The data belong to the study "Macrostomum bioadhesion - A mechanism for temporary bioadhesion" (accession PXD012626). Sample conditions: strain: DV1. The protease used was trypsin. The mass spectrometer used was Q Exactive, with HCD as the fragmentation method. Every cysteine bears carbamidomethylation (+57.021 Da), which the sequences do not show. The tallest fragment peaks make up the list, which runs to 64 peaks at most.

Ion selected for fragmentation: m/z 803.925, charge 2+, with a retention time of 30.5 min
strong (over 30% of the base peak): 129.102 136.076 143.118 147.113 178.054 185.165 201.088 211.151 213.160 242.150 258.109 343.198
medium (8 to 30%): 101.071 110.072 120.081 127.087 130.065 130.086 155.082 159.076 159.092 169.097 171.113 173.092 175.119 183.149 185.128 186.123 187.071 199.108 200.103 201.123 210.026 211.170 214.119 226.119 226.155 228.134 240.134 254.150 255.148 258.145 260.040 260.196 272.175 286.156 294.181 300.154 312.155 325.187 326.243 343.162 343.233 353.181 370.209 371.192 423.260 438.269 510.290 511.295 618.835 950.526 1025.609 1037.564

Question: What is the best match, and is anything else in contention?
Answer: AEGIAQSGKVQDYLK
How sure: confident, 99%
Lower-ranked matches: none

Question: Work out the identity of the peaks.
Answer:
129.102  y1-H2O+
258.109  b3+
147.113  y1+
136.076  immonium Y
343.198  a4+
201.088  b2+
242.150  int GIA
130.086  y1-NH3+
101.071  immonium Q
173.092  a2+
260.196  y2+
300.154  int EGI
423.260  y3+
1037.564  y9+
618.835  y11++
371.192  b4+
950.526  y8+
370.209  int GIAQ
353.181  b4-H2O+
343.162  int VQD